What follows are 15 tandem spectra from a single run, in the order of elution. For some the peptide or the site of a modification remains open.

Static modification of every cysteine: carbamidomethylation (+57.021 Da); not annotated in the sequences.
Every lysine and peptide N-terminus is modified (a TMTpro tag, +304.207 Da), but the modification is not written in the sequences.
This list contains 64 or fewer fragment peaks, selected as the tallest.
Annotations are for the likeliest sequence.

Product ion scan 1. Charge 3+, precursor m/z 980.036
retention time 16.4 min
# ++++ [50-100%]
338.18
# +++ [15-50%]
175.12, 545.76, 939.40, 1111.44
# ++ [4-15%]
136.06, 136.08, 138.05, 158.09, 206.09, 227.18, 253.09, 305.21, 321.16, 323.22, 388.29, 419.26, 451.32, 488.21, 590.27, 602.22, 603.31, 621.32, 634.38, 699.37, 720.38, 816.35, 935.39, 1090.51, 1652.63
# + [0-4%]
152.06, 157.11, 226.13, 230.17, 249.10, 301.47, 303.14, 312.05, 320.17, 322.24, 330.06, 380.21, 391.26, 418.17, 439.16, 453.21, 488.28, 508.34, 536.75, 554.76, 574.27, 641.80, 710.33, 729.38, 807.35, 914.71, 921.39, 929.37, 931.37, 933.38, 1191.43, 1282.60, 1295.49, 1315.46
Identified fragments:
mz,ion
338.18,y2
939.40,y7
175.12,y1
545.76,b7-H3PO4 2+
1111.44,y9
590.27,y4
136.08,immonium Y
321.16,y2-NH3
305.21,cleaved tag
1090.51,b7-H3PO4
253.09,internal HD
603.31,b3-H2O
158.09,y1-NH3
1652.63,y14-H3PO4
419.26,b1
621.32,b3
380.21,b4-H2O 2+
1295.49,y11-H3PO4
574.27,b8-H3PO4 2+
921.39,y7-H2O
320.17,y2-H2O
488.28,b2-H2O
453.21,y3
157.11,y1-H2O
439.16,internal GEHD
391.26,a1
Peptide: NSDRS(+79.97)EDGYHS(+79.97)DGDYGEHDYR - 0.55; NS(+79.97)DRSEDGYHS(+79.97)DGDYGEHDYR - 0.40
Too few site-determining ions to place the modification firmly.

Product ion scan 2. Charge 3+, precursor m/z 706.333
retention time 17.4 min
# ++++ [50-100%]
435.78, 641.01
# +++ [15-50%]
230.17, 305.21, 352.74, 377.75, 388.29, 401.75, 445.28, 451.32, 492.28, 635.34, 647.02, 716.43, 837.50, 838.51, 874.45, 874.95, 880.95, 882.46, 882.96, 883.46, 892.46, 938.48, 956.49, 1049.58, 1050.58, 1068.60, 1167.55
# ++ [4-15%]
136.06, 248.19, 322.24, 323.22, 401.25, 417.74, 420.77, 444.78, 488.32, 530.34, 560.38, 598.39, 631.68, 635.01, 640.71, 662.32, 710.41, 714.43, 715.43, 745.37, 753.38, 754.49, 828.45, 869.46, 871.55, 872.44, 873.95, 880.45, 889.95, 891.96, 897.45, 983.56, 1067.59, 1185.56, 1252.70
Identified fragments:
mz,ion
305.21,cleaved tag
451.32,y1
377.75,y3 2+
492.28,y5 2+
598.39,y2
754.49,y3
530.34,b2-H3PO4
983.56,y5
Peptide: S(+79.97)RSHS(+79.97)DNDRFK - 0.45; S(+79.97)RS(+79.97)HSDNDRFK - 0.35; SRS(+79.97)HS(+79.97)DNDRFK - 0.10
Too few site-determining ions to place the modification firmly.

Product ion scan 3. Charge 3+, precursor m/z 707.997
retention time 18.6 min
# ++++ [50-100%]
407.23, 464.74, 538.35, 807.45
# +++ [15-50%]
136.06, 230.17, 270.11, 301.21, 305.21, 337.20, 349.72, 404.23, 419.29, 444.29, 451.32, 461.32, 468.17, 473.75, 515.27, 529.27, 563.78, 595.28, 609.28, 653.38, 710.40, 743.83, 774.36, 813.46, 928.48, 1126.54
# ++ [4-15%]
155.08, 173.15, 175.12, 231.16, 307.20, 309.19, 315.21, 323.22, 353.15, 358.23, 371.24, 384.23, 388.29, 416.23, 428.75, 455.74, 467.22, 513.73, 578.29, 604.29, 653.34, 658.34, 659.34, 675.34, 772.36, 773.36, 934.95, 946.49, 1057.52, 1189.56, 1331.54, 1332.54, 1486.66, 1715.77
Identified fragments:
mz,ion
538.35,y2
464.74,b6-H3PO4 2+
807.45,y5
407.23,b5-H3PO4 2+
451.32,y1
461.32,b1
710.40,y4
928.48,b6-H3PO4
529.27,b7-H3PO4 2+
349.72,b4-H3PO4 2+
305.21,cleaved tag
404.23,y5 2+
653.38,y3
813.46,b5-H3PO4
743.83,b11-H3PO4 2+
609.28,b8-H3PO4 2+
270.11,internal PGD
1057.52,b7-H3PO4
513.73,b6 2+
1486.66,b11-H3PO4
315.21,b3 2+
231.16,b1 2+
155.08,internal PG
675.34,parent-H3PO4 3+
Peptide: RPAS(+79.97)DDECPGDSK - 0.99

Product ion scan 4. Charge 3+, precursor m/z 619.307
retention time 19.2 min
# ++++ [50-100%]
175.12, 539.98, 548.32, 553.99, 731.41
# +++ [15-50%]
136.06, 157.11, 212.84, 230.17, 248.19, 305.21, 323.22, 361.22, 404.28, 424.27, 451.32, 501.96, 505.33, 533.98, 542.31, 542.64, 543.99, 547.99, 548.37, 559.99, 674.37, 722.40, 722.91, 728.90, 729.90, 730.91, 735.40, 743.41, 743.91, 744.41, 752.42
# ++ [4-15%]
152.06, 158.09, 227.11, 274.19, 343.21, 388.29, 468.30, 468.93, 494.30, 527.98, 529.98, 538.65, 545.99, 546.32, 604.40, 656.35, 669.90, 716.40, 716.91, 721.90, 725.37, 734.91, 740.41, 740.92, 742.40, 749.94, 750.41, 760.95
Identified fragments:
mz,ion
175.12,y1
424.27,b5 2+
305.21,cleaved tag
404.28,b1
361.22,y3
505.33,b2
157.11,y1-H2O
274.19,y2
343.21,y3-H2O
494.30,b7-H3PO4 2+
158.09,y1-NH3
604.40,b3
Peptide: VTVSRAS(+79.97)SS(+79.97)RSVR - 0.25; VTVSRAS(+79.97)S(+79.97)SRSVR - 0.20; VTVS(+79.97)RASSS(+79.97)RSVR - 0.10; VTVSRAS(+79.97)SSRS(+79.97)VR - 0.10; something unlisted - 0.35
Too few site-determining ions to place the modification firmly.

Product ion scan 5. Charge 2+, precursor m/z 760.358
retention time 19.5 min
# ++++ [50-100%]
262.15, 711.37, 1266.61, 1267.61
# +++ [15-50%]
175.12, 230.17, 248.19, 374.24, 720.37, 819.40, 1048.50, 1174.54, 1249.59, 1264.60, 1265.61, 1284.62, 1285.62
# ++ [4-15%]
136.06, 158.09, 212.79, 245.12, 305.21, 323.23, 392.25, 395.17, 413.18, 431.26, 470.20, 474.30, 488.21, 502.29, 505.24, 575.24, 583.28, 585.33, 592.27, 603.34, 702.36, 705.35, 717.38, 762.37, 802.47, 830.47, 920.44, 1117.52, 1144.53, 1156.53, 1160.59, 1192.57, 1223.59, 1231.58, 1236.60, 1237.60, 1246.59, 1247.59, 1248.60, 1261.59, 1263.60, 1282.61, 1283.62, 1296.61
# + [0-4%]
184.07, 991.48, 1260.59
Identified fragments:
mz,ion
711.37,parent-H3PO4 2+
262.15,y2
175.12,y1
1048.50,y12
819.40,y9
717.38,b6-H3PO4
920.44,y10
305.21,cleaved tag
592.27,y6
502.29,b3-H3PO4
245.12,y2-NH3
158.09,y1-NH3
505.24,y5
762.37,y8
830.47,b7-H3PO4
431.26,b2-H3PO4
603.34,b4-H3PO4
705.35,y7
1160.59,b11-H3PO4
488.21,y5-NH3
575.24,y6-NH3
991.48,y11
Peptide: S(+79.97)GATGGLSGGESR - 0.99

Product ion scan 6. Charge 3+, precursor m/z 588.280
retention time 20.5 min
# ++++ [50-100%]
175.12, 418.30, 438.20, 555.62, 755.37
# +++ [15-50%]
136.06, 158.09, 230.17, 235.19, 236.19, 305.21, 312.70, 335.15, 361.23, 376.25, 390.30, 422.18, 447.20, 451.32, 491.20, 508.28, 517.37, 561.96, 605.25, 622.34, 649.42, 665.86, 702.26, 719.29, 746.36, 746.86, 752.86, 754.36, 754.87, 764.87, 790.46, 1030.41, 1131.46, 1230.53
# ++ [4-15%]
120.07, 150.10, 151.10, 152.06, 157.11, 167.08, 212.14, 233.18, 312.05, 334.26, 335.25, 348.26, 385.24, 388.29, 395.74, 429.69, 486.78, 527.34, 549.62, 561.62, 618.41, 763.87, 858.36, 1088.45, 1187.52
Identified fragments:
mz,ion
175.12,y1
418.30,b1
438.20,y7-H3PO4 2+
555.62,parent-H3PO4 3+
517.37,b2
305.21,cleaved tag
719.29,y6-H3PO4
422.18,y3
158.09,y1-NH3
491.20,y4-H3PO4
605.25,y5-H3PO4
390.30,a1
622.34,b9-H3PO4 2+
790.46,b5
335.15,y2
665.86,b10-H3PO4 2+
157.11,y1-H2O
618.41,b3
Peptide: LVTGDRNNS(+79.97)SCR - 0.95

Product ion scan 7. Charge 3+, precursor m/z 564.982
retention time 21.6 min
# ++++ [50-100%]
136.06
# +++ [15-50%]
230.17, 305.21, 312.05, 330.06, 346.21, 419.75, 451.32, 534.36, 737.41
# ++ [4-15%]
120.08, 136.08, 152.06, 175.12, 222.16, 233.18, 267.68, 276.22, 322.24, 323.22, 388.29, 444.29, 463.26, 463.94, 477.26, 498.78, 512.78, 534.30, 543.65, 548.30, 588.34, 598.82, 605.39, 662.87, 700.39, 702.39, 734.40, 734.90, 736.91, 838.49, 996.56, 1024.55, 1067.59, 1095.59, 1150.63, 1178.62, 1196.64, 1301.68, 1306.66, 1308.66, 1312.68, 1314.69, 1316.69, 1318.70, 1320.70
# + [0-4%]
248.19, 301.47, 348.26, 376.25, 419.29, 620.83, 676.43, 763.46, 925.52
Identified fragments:
mz,ion
451.32,y1
305.21,cleaved tag
534.36,y2-CH4SO
120.08,immonium F
543.65,parent-CH4SO 3+
702.39,b4-NH3
1067.59,a8
512.78,b7 2+
548.30,b8 2+
477.26,b6 2+
605.39,y3-CH4SO
996.56,a7
1095.59,b8
1178.62,b9-CH4SO
588.34,b3-NH3
1024.55,b7
763.46,y5-CH4SO
676.43,y4-CH4SO
Peptide: RSGNFSAAM(+15.99)K - 0.90

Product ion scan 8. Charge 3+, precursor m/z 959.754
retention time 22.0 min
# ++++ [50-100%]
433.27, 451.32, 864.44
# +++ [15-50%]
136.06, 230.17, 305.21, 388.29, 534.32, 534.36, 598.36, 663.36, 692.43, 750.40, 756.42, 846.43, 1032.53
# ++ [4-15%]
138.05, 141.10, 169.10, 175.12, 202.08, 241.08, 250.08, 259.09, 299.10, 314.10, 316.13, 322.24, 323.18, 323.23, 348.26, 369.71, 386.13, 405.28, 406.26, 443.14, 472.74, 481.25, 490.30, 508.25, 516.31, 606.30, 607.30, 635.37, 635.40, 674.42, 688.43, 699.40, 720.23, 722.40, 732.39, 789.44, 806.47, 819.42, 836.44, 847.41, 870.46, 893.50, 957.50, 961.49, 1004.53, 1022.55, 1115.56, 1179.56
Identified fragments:
mz,ion
864.44,b5
451.32,y1
433.27,b1
663.36,b3
534.36,y2-CH4SO
305.21,cleaved tag
750.40,b4
692.43,y4-CH4SO
1032.53,b7
598.36,y2
846.43,b5-H2O
534.32,b2
756.42,y4
635.40,y3-CH4SO
732.39,b4-H2O
806.47,y5-CH4SO
836.44,a5
316.13,internal PAM(+15.99)
893.50,y6-CH4SO
202.08,internal SN
957.50,y6
699.40,y3
635.37,a3
169.10,internal PA
1004.53,a7
722.40,a4
369.71,y4-H2O 2+
405.28,a1
847.41,b5-NH3
1115.56,b8-CH4SO
961.49,b6
1179.56,b8
241.08,internal EE-H2O
1022.55,y7-CH4SO
870.46,y5
141.10,internal PA-CO
259.09,internal EE
516.31,b2-H2O
Peptide: QTESNPAM(+15.99)SNS(+79.97)DEESNGTM(+15.99)K - 0.45; QTESNPAM(+15.99)S(+79.97)NSDEESNGTM(+15.99)K - 0.45
Too few site-determining ions to place the modification firmly.

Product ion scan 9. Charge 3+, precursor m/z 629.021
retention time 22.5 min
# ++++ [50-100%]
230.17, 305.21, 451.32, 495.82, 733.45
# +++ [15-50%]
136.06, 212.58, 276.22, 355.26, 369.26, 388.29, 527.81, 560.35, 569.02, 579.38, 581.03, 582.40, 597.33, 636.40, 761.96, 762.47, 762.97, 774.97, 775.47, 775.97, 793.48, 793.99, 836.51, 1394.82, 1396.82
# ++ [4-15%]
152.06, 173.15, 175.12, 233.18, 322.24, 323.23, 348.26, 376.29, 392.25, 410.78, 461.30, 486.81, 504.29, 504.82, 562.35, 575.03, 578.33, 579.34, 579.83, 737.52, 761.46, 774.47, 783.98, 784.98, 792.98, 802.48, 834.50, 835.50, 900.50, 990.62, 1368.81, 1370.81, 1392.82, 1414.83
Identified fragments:
mz,ion
733.45,y4
451.32,y1
305.21,cleaved tag
369.26,b1 2+
636.40,y3
527.81,b4-H3PO4 2+
579.38,y2
737.52,b1
802.48,y5-H3PO4
562.35,y2-NH3
Peptide: KM(+15.99)TS(+79.97)PGQK - 0.95

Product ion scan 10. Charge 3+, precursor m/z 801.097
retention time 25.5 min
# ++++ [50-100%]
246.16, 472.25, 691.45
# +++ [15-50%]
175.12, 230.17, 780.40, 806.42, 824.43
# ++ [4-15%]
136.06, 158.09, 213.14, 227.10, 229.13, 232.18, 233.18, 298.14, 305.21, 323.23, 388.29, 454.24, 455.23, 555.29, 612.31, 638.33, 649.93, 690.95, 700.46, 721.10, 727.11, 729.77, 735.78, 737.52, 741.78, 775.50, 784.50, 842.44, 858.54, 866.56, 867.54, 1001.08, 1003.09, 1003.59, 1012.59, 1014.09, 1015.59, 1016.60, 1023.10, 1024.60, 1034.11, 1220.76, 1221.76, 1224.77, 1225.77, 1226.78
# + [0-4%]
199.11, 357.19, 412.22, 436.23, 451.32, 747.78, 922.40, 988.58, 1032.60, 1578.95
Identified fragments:
mz,ion
472.25,y4
246.16,y2
691.45,b4-H3PO4 2+
175.12,y1
824.43,y8-H3PO4
737.52,b1
555.29,y5-H3PO4
305.21,cleaved tag
455.23,y4-NH3
454.24,y4-H2O
158.09,y1-NH3
866.56,b2
649.93,b3 2+
229.13,y2-NH3
298.14,internal PEA
227.10,internal PE
775.50,b6-H3PO4 2+
922.40,y8
199.11,internal PE-CO
357.19,y3-H2O
Peptide: KEKT(+79.97)PATT(+79.97)PEAR - 0.98

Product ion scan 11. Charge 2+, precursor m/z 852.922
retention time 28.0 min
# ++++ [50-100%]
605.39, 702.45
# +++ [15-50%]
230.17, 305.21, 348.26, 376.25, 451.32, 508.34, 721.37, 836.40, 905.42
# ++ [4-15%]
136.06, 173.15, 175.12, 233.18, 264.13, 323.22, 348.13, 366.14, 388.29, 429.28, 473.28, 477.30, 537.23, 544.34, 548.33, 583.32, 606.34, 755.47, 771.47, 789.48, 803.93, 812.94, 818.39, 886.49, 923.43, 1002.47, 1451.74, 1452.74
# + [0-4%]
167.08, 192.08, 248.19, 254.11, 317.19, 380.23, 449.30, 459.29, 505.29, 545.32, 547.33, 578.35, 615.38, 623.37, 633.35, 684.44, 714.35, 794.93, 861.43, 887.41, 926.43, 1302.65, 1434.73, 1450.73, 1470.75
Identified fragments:
mz,ion
702.45,y4
605.39,y3
376.25,b1
905.42,b6-H3PO4
508.34,y2
305.21,cleaved tag
721.37,b4
451.32,y1
836.40,b5
348.26,a1
803.93,parent-H3PO4 2+
606.34,b3
477.30,b2
886.49,y6-H3PO4
771.47,y5-H3PO4
818.39,b5-H2O
1002.47,b7-H3PO4
684.44,y4-H2O
459.29,b2-H2O
449.30,a2
578.35,a3
Peptide: ATEDDS(+79.97)PPGK - 0.99

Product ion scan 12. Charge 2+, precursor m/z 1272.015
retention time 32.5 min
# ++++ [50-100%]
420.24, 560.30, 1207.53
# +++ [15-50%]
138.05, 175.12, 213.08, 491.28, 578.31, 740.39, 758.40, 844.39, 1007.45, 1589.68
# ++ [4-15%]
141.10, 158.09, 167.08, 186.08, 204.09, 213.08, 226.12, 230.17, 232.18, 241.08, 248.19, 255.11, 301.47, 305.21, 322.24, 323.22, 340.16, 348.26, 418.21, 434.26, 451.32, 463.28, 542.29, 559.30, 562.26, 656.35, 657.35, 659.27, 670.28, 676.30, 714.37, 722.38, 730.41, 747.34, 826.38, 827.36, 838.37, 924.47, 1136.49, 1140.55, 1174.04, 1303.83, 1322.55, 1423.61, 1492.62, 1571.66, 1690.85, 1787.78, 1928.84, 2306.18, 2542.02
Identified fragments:
mz,ion
560.30,b3-H3PO4
420.24,b1
1207.53,y12
844.39,y9
175.12,y1
1007.45,y10
1589.68,y16-H3PO4
758.40,b5-H3PO4
491.28,b2
562.26,y6
657.35,b4-H3PO4
305.21,cleaved tag
1787.78,y18-H3PO4
418.21,y4
676.30,y7
838.37,b5-H2O
158.09,y1-NH3
1423.61,y14
1322.55,y13
747.34,y8
463.28,a2
826.38,y9-H2O
827.36,y9-NH3
1136.49,y11
1492.62,y15-H3PO4
340.16,internal PANG
659.27,y7-NH3
Peptide: DAS(+79.97)PTPS(+79.97)TDAEYPANGSGADR - 0.55; DASPT(+79.97)PS(+79.97)TDAEYPANGSGADR - 0.35
Too few site-determining ions to place the modification firmly.

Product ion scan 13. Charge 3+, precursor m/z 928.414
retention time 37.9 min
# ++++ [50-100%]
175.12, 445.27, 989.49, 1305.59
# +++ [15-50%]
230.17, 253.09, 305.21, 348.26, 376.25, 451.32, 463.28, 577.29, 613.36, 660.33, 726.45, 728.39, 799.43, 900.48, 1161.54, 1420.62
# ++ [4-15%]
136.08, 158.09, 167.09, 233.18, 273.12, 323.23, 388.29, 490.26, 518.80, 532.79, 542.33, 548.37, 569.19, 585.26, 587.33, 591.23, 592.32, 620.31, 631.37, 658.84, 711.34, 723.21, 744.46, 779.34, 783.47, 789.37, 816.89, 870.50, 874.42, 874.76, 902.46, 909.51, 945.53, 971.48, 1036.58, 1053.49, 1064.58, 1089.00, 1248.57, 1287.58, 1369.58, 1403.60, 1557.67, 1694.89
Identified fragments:
mz,ion
445.27,b2-H3PO4
175.12,y1
989.49,y9-CH4SO
1305.59,y13-CH4SO
376.25,b1
660.33,y6-CH4SO
1420.62,y14-CH4SO
613.36,b4-H3PO4
305.21,cleaved tag
726.45,b5-H3PO4
1161.54,y11-CH4SO
348.26,a1
577.29,y5
789.37,y7-CH4SO
1557.67,y15-CH4SO
490.26,y4
542.33,b3-H3PO4
711.34,b4
658.84,b11-H3PO4 2+
1248.57,y12-CH4SO
1053.49,y9
158.09,y1-NH3
532.79,b9-H3PO4 2+
783.47,b6-H3PO4
870.50,b7-H3PO4
1064.58,b9-H3PO4
816.89,b15-H3PO4 2+
902.46,y8-CH4SO
1369.58,y13
273.12,y2-NH3
Peptide: AS(+79.97)PALGSGHHDGSGDSLEM(+15.99)SSLDR - 0.95

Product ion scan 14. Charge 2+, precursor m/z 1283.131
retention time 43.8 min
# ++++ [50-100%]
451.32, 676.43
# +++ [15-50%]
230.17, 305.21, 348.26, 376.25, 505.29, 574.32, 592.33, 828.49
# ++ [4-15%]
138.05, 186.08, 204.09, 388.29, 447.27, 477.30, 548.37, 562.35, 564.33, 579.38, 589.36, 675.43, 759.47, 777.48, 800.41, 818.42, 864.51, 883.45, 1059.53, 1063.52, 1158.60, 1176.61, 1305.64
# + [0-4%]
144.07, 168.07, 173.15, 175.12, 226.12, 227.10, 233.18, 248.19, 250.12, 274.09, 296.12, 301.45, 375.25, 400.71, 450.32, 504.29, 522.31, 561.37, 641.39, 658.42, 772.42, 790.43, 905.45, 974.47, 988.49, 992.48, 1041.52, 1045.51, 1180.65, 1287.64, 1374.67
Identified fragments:
mz,ion
676.43,y3
451.32,y1
376.25,b1
574.32,b3-H2O
505.29,b2
305.21,cleaved tag
592.33,b3
348.26,a1
777.48,y4
818.42,b5
579.38,y2
1059.53,b8-H3PO4
477.30,a2
1158.60,b9-H3PO4
800.41,b5-H2O
562.35,y2-NH3
759.47,y4-H2O
864.51,y5
564.33,a3
227.10,internal PE
1287.64,b10-H3PO4
988.49,b7-H3PO4
226.12,internal PQ
790.43,a5
658.42,y3-H2O
1180.65,y8
1374.67,b11-H3PO4
561.37,y2-H2O
Peptide: AESPETS(+79.97)AVESTQSTPQK - 0.40; AESPET(+79.97)SAVESTQSTPQK - 0.30; AESPETSAVES(+79.97)TQSTPQK - 0.20
Too few site-determining ions to place the modification firmly.

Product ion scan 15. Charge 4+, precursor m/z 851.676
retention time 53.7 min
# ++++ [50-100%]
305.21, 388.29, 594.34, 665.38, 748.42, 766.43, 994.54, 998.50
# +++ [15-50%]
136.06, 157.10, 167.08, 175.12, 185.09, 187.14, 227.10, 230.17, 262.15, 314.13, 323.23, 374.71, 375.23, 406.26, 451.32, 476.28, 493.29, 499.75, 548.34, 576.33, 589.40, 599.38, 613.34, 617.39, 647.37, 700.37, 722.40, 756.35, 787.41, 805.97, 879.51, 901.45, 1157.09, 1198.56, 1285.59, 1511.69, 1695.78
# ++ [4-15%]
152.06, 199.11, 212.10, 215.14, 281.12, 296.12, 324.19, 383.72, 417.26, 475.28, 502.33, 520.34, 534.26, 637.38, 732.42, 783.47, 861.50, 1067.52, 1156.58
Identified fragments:
mz,ion
994.54,b7
665.38,b4
305.21,cleaved tag
766.43,b5
748.42,b5-H2O
594.34,b3
998.50,y9
476.28,y4
787.41,y7
1285.59,y12-H3PO4
617.39,internal PSK
599.38,internal PSK-H2O
1695.78,y16-H3PO4
576.33,b3-H2O
406.26,b1
493.29,b2
227.10,internal PE
1511.69,y14-H3PO4
499.75,y9 2+
700.37,y6
901.45,y8
1198.56,y11-H3PO4
1157.09,y19-H3PO4 2+ 13C
175.12,y1
756.35,y14-H3PO4 2+
167.08,internal PS-H2O
613.34,y5
262.15,y2
314.13,internal SPE
157.10,internal PS-CO
187.14,internal TI-CO
647.37,b4-H2O
185.09,internal PS
375.23,y3
805.97,b10 2+
879.51,b6
861.50,b6-H2O
502.33,internal SK-H2O
534.26,y10-H3PO4 2+
1156.58,y19-H3PO4 2+
520.34,internal SK
475.28,b2-H2O
1067.52,y10-H3PO4
637.38,a4
732.42,internal DPSK
212.10,internal PN
296.12,internal SPE-H2O
199.11,internal PE-CO
215.14,internal TI
Peptide: TSTATIDPSKPSPESMS(+79.97)PNSSHTLSR - 0.99

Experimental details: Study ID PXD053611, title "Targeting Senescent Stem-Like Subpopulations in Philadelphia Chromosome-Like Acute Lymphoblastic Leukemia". The sample analysed here came from Mus musculus. Sample conditions: run type: fraction series; material: leukemia cells from xenograft; health: CRLF2-rearranged Ph-like B-cell acute lymphoblastic leukemia; treatment: ruxolitinib in vivo; extract: TiO2 phosphopeptide enrichment; mixed channels: ruxolitinib 0, 3, 7, 28, 56 days in two xenograft models; fraction: 2. Cleaved with trypsin. Run on Q Exactive HF, fragmented with HCD.